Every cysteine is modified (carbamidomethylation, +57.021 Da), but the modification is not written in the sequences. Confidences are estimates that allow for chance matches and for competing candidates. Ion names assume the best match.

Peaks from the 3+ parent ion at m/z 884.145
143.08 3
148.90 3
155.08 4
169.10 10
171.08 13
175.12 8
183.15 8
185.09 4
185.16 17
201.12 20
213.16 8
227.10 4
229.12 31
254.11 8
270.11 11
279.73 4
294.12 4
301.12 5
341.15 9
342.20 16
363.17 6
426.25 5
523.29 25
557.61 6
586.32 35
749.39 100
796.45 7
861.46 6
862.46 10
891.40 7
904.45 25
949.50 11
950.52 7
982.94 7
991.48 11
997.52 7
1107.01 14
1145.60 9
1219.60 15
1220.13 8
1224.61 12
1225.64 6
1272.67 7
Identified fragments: y1 (175.12) | y4 (426.25) | y5 (523.29) | y7 (749.39) | y8 (862.46) | y9 (949.50) | y12 (1224.61) | y19^2 (950.52) | b2 (213.16) | a2 (185.16)
Peptide: VLPSSLPGHAPGLSLSSTSLPEPGPPR
Match probability: 0.90
Explained intensity: 38%
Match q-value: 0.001
Residues the ladder does not order: V1-L2, P3-G8, H9-L15, S16-T18, P21-E22, G24-P26

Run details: Sample from Homo sapiens. Sample conditions: material: kidney allograft glomeruli (laser-microdissected, FFPE). The protein sample was treated with trypsin for digestion. Instrument of acquisition: Q Exactive.